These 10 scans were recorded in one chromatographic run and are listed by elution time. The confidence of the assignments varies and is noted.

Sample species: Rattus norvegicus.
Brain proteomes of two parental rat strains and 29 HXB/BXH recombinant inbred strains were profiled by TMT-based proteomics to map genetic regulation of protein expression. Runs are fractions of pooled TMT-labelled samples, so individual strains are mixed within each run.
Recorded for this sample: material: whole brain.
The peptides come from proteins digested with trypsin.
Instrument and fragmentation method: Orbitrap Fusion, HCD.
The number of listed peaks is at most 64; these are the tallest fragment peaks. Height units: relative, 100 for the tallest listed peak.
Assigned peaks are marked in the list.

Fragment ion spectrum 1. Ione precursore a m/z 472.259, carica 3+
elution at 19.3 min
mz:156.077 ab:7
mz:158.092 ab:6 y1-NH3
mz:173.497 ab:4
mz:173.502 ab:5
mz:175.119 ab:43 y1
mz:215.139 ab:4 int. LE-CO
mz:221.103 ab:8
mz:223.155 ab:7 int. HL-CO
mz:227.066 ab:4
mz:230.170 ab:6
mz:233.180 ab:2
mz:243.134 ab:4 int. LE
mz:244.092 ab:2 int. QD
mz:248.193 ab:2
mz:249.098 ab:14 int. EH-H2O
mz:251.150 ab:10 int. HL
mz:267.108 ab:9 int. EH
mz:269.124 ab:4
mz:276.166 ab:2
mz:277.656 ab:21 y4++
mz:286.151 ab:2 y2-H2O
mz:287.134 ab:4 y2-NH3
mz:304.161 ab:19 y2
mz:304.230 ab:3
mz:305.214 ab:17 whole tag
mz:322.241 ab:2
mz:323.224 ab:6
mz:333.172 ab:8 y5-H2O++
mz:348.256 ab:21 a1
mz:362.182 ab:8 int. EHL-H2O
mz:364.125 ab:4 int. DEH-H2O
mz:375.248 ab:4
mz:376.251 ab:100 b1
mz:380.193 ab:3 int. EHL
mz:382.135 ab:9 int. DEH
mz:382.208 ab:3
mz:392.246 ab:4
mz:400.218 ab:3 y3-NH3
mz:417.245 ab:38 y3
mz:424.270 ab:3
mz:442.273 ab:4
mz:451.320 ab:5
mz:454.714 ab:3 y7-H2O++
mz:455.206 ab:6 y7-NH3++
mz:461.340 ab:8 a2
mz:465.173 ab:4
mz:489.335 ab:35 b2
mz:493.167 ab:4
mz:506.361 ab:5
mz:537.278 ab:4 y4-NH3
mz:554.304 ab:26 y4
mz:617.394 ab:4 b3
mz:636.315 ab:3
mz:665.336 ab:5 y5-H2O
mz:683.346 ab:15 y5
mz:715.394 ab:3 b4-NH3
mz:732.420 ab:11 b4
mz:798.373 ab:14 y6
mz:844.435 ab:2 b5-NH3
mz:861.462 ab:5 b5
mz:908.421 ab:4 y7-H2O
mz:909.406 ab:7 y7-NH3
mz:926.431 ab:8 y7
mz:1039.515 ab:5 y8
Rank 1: [TMTpro]-AIQDEHLER
Estimated confidence: 0.99
Close rivals: none
Elemental formula: C54[13C]7H100N16[15N]2O20
Bonds covered: 8 of 8

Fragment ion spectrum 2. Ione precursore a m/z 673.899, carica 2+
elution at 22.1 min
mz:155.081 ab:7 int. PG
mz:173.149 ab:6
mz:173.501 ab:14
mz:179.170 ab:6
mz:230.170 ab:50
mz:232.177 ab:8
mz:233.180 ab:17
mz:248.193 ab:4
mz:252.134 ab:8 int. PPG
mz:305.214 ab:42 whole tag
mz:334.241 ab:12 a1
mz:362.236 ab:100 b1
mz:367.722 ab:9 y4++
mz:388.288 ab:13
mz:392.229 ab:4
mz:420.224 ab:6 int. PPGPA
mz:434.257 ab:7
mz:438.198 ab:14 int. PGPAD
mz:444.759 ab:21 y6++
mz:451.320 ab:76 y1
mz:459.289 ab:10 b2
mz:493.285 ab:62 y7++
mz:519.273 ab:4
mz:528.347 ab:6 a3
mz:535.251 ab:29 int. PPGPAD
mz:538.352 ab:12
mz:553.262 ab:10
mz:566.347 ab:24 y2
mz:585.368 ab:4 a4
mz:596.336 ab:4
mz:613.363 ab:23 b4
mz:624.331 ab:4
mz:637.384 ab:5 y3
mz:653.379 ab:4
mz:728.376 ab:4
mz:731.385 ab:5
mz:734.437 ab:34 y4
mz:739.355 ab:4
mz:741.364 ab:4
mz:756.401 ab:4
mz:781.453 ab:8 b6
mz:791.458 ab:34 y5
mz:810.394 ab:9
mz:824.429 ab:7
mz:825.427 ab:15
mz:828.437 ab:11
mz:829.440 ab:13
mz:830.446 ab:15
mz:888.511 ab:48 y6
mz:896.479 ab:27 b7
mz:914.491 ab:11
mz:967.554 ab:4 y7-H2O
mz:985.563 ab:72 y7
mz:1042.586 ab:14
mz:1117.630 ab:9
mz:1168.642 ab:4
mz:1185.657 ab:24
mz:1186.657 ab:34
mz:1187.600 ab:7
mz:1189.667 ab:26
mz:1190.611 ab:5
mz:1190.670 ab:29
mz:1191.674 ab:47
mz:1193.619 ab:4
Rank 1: [TMTpro]-GPPGPADK[TMTpro]
Estimated confidence: 0.99
Close rivals: none
Elemental formula: C48[13C]14H101N11[15N]4O17
Bonds covered: 7 of 7

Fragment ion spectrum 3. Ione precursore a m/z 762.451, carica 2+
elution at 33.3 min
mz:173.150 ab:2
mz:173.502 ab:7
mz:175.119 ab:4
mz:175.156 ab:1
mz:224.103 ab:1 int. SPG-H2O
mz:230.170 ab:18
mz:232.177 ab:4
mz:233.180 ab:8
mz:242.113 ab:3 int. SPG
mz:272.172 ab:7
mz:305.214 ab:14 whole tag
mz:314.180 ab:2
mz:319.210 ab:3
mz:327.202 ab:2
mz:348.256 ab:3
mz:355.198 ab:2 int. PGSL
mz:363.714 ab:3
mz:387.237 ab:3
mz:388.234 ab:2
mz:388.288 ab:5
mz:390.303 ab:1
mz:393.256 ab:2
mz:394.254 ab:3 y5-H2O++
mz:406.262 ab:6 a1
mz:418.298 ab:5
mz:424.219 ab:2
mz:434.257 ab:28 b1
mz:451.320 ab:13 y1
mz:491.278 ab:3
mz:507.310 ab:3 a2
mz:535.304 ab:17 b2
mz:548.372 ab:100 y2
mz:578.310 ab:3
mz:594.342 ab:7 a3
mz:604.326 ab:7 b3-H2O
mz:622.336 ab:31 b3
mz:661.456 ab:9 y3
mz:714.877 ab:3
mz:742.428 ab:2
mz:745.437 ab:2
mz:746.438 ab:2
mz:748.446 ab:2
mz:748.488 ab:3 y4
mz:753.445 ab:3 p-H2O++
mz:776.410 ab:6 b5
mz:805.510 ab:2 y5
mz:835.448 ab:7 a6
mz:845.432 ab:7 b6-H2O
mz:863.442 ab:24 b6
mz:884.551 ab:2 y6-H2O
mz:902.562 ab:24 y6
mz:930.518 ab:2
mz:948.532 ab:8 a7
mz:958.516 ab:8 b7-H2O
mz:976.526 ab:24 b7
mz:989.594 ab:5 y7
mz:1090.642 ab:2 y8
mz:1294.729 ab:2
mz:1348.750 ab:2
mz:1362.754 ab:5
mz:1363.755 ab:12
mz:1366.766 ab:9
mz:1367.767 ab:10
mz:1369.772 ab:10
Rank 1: [TMTpro]-ETSPGSLPK[TMTpro]
Estimated confidence: 0.99
Close rivals: none
Elemental formula: C55[13C]14H116N12[15N]4O21
Bonds covered: 8 of 8

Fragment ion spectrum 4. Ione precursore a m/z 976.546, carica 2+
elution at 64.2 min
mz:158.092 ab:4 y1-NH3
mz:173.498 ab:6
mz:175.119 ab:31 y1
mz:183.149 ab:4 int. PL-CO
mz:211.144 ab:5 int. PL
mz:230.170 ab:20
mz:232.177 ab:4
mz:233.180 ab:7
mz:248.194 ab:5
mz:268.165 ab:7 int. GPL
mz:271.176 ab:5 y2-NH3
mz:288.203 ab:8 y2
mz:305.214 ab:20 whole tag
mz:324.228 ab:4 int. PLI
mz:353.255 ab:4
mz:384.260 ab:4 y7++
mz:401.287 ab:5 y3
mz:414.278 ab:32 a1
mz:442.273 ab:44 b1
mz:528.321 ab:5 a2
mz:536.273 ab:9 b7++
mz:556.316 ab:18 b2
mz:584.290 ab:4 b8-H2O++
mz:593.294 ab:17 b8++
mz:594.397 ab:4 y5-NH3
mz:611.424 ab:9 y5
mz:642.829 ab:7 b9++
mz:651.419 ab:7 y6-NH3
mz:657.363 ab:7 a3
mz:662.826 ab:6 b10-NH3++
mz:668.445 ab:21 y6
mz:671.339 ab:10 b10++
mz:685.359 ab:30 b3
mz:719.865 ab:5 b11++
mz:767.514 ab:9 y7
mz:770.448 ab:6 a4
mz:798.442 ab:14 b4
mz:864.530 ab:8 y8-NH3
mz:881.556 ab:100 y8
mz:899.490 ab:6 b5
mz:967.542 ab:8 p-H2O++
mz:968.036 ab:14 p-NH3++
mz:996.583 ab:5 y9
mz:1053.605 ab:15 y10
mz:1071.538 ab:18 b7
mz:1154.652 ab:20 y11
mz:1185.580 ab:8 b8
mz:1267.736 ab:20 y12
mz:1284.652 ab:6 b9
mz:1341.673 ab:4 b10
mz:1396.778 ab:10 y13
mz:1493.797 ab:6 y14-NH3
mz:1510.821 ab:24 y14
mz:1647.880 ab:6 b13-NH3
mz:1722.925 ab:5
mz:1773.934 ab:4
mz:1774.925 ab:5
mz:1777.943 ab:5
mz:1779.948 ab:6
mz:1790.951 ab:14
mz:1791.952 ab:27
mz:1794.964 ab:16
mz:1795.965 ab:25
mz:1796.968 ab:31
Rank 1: [TMTpro]-HNELTGDNVGPLILR
Estimated confidence: 0.99
Close rivals: none
Elemental formula: C79[13C]7H143N23[15N]2O26
Bonds covered: 14 of 14

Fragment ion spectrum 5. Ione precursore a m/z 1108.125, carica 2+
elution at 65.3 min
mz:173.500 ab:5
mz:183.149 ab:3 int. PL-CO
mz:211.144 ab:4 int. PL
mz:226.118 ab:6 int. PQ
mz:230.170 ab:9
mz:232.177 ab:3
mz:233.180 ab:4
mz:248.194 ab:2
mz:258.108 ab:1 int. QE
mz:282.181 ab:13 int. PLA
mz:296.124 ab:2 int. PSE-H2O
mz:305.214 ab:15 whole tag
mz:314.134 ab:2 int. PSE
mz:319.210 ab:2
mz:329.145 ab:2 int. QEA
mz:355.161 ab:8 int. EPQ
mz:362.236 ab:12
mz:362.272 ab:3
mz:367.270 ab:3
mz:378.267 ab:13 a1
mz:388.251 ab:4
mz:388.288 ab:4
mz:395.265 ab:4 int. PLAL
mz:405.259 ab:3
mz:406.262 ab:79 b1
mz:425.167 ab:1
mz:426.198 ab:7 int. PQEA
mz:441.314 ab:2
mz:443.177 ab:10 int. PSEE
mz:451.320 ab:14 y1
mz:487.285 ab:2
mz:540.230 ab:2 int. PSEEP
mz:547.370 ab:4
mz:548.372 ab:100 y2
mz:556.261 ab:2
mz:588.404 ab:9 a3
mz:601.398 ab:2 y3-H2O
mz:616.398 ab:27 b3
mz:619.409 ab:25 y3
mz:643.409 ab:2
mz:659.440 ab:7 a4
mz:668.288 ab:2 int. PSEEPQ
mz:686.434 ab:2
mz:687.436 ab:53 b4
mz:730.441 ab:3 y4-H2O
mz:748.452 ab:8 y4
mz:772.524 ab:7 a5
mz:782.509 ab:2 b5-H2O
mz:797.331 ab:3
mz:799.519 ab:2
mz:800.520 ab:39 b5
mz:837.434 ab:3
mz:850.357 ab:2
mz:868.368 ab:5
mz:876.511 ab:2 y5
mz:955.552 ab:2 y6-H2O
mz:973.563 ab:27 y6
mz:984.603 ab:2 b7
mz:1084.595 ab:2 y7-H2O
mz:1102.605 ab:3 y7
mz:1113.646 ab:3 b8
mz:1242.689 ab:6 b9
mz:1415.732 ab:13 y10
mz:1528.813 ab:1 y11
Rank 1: [TMTpro]-TPLALPSEEPQEAPK[TMTpro]
Estimated confidence: 0.99
Close rivals: none
Elemental formula: C87[13C]14H165N19[15N]4O31
Bonds covered: 12 of 14

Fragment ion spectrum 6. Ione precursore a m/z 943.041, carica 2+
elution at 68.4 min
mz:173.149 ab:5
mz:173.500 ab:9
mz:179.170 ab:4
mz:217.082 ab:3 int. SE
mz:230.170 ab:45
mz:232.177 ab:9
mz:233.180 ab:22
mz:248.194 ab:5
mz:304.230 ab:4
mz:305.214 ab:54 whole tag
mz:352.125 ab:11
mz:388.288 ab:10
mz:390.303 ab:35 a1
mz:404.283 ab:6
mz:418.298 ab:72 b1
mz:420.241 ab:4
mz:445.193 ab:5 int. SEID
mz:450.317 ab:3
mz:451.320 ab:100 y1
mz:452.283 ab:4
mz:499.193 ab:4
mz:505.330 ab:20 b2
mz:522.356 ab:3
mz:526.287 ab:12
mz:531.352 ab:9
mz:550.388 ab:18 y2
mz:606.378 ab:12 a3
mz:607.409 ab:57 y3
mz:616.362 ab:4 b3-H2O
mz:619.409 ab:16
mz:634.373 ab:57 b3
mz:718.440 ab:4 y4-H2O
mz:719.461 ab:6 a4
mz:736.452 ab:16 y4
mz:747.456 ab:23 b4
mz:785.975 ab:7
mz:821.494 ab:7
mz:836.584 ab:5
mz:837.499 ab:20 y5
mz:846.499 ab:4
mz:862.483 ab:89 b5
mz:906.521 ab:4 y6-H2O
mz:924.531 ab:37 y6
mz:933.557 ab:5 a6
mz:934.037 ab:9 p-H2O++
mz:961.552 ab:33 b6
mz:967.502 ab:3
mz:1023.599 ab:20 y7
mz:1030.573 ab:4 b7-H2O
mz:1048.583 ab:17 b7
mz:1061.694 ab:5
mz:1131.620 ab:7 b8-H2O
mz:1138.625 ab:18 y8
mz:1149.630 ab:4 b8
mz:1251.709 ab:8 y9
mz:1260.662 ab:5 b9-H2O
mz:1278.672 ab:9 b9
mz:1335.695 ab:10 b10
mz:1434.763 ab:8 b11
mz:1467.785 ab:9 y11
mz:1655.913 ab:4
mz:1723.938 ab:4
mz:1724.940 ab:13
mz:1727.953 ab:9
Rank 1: [TMTpro]-LSEIDVSTEGVK[TMTpro]
Estimated confidence: 0.99
Close rivals: none
Elemental formula: C70[13C]14H143N15[15N]4O28
Bonds covered: 11 of 11

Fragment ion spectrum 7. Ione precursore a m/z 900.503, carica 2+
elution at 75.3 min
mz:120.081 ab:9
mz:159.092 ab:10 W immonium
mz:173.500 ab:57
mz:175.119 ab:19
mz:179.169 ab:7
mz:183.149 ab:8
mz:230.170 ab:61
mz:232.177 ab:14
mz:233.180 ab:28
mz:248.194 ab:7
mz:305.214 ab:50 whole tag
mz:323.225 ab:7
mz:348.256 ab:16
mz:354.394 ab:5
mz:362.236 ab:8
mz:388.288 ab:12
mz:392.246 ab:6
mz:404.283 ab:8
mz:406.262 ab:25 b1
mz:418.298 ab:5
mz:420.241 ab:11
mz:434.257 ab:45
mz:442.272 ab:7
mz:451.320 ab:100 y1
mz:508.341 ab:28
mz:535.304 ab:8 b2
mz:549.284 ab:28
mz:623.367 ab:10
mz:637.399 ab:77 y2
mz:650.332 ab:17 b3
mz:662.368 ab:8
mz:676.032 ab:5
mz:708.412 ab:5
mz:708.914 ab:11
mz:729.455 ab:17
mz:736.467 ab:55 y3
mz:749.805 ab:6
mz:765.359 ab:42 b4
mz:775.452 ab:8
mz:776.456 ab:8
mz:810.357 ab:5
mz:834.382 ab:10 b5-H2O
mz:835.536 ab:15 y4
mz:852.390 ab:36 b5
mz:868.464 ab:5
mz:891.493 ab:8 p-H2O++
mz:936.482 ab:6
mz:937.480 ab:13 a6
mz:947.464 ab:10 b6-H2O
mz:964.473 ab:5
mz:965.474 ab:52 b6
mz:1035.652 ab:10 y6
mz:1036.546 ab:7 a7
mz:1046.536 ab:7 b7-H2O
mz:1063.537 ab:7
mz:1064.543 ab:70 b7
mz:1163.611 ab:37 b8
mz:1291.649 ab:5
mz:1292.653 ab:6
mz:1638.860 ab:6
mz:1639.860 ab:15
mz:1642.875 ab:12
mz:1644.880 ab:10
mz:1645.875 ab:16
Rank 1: [TMTpro]-TEDDSLVVWK[TMTpro]
Estimated confidence: 0.99
Close rivals: none
Elemental formula: C69[13C]14H132N14[15N]4O25
Bonds covered: 9 of 9
Likely also present: [TMTpro]-EDLLC[Carbamidomethyl]GAIDGK[TMTpro] (2+), giving 508.341 = y2; 549.284 = b2; 623.367 = y3; 662.368 = b3; 775.452 = b4; 1063.537 = b7; 1291.649 = b9

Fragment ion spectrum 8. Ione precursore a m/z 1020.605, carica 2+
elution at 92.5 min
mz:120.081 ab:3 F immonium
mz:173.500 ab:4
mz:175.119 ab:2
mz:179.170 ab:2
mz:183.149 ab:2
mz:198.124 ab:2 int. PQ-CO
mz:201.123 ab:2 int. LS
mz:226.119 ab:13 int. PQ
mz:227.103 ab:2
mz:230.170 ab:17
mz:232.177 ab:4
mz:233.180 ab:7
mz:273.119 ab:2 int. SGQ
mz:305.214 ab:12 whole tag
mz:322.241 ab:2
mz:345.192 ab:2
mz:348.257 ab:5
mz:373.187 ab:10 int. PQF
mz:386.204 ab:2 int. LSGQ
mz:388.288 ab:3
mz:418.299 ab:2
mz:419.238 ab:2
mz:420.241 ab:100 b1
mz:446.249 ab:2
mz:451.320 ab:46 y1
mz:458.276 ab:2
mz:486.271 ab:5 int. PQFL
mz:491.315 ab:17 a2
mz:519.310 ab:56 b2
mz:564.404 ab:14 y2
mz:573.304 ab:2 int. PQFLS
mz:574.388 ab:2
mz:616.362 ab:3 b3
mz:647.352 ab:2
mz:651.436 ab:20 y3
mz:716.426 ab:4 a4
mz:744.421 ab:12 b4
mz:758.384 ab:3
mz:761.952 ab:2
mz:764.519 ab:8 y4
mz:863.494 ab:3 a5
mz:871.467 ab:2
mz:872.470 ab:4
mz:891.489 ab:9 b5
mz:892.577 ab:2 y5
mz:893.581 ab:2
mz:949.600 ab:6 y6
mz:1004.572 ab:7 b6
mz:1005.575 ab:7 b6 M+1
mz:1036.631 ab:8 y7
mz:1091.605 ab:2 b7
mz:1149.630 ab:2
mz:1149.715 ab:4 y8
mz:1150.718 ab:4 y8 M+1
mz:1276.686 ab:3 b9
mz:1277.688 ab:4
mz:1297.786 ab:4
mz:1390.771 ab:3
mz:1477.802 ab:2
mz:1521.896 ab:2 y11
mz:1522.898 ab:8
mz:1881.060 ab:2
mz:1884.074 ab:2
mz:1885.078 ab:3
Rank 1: [TMTpro]-DVPQFLSGQLSIK[TMTpro]
Estimated confidence: 0.99
Close rivals: none
Elemental formula: C81[13C]14H156N18[15N]4O26
Bonds covered: 12 of 12

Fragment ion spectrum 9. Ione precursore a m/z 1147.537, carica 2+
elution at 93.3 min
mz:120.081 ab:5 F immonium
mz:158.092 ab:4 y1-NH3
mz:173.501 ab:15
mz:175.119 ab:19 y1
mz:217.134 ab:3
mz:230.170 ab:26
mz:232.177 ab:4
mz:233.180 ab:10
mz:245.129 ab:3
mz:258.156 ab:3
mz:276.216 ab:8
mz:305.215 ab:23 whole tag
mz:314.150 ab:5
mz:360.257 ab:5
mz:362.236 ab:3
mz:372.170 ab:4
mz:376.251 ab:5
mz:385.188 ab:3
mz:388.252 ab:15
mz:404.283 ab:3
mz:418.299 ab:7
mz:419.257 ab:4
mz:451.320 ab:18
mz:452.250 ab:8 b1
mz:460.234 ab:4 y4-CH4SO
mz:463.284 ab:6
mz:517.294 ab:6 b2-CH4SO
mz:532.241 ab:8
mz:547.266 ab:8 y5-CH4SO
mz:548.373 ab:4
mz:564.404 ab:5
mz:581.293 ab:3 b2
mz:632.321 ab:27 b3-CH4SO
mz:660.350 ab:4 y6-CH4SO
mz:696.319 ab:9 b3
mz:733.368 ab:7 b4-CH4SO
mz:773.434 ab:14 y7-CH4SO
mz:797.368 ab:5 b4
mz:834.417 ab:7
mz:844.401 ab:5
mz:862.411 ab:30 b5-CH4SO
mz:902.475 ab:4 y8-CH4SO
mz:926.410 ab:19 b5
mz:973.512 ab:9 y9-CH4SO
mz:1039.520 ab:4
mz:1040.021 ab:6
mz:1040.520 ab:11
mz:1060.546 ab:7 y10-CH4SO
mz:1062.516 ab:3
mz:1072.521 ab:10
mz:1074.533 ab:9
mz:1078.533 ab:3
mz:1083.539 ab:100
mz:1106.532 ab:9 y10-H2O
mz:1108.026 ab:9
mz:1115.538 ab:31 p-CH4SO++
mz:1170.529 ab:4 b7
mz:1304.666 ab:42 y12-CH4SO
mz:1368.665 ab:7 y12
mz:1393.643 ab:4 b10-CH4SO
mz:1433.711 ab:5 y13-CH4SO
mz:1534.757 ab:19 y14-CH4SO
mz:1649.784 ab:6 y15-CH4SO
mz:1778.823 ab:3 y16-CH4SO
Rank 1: [TMTpro]-M[Oxidation]EDTEPFSAELLSAM[Oxidation]MR
Estimated confidence: 0.50
Close rivals: [TMTpro]-M[Oxidation]EDTEPFSAELLSAMM[Oxidation]R (confidence 0.40)
Too few site-determining ions to place the modification firmly.

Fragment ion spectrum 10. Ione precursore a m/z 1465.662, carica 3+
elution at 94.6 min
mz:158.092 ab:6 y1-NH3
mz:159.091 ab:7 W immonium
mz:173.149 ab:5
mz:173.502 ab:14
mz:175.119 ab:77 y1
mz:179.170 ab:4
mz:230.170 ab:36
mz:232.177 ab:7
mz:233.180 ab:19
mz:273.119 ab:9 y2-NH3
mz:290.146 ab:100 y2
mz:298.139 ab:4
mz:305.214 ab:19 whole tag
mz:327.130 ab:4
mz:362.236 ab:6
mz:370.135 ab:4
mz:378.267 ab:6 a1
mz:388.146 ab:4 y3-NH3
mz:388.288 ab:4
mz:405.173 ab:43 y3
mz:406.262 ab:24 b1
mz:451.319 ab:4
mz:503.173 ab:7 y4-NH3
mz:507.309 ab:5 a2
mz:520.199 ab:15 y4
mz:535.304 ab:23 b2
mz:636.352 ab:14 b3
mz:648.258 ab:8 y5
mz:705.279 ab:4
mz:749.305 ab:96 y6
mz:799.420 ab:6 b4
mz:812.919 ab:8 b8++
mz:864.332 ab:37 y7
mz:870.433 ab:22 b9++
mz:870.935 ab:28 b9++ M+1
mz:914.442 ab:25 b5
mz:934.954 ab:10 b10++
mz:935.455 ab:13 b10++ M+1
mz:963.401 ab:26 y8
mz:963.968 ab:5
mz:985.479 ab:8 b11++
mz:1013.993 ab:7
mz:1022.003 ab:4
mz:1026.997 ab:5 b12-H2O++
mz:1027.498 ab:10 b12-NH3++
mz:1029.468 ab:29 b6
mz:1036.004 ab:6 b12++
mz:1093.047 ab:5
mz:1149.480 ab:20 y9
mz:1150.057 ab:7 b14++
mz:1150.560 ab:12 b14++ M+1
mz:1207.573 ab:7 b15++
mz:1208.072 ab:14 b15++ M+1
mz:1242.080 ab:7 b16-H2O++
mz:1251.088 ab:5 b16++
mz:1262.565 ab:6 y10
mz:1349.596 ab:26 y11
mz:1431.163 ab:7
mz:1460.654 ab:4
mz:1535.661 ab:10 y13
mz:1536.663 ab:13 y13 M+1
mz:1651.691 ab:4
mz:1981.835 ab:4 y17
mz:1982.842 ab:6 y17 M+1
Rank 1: [TMTpro]-TETYDDYK[TMTpro]DETTIDDSIMDADSLWVDTQDDDR
Estimated confidence: 0.99
Close rivals: none
Elemental formula: C173[13C]14H282N40[15N]4O75S
Bonds covered: 26 of 31